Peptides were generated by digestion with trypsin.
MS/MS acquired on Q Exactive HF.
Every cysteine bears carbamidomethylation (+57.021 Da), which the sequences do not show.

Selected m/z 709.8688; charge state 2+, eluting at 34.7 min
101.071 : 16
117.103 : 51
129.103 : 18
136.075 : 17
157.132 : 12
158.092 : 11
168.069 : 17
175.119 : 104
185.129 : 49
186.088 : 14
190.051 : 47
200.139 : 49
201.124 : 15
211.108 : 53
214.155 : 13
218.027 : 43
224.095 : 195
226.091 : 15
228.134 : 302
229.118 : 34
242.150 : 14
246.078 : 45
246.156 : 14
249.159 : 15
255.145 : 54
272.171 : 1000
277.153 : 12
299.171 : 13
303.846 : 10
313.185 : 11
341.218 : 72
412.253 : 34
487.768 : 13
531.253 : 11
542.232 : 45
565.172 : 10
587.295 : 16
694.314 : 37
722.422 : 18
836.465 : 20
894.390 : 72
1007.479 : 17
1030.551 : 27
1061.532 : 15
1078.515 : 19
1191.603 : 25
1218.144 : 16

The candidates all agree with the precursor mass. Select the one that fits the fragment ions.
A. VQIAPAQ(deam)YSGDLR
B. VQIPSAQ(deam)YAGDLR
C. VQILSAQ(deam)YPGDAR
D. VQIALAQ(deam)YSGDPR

D.

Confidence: 0.98
Matched peaks:
- immonium Q, 101.071
- immonium Y, 136.075
- IA-CO internal, 157.132
- y1-NH3, 158.092
- y1, 175.119
- IA internal, 185.129
- a2, 200.139
- b2-NH3, 211.108
- QI-CO internal, 214.155
- b2, 228.134
- QI internal, 242.150
- y2-NH3, 255.145
- y2, 272.171
- QIA internal, 313.185
- b3, 341.218
- b4, 412.253
- y5, 531.253
- y11-H2O^2, 587.295
- y6, 694.314
- y8, 894.390
- y9, 1007.479
- y10, 1078.515
- y11, 1191.603